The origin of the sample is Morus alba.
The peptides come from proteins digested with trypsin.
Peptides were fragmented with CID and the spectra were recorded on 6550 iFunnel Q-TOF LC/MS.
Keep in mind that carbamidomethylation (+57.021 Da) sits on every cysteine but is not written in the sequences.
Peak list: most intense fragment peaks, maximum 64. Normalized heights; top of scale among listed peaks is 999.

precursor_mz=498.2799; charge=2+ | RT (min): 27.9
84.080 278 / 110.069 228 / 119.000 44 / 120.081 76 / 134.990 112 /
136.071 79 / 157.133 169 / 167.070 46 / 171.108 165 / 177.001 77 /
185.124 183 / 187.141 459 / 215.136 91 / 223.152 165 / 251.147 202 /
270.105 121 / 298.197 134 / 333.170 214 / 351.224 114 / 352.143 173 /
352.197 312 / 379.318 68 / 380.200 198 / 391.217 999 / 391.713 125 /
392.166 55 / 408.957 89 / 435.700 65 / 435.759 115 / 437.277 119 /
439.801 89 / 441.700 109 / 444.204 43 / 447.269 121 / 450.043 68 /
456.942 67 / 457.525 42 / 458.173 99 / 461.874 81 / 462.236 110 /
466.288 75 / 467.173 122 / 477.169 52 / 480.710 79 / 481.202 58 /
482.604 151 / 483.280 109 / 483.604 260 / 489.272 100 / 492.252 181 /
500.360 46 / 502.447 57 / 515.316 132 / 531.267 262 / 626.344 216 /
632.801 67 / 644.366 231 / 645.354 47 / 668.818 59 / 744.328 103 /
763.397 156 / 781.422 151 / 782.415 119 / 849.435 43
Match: TIHIPTGEK, 0.95
Modified residues: none; Molecular formula: C44H74N12O14; Calculated monoisotopic mass: 994.5447 Da; Precursor mass error: +0.5 ppm; Intensity explained: 43%; Bond coverage: 5 of 8; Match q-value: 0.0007; Protein match: Aconitate hydratase (L484_026617, W9T0N0); Measured neutral mass: 994.545 Da
Peak identities: 84.080 imm K-17; 110.069 imm H; 187.141 a2; 215.136 b2; 333.170 y3; 352.197 b3; 391.217 y7^2; 447.269 b4-18; 489.272 precursor-18^2; 531.267 y5; 626.344 y6-18; 644.366 y6; 763.397 y7-18; 781.422 y7; 849.435 b8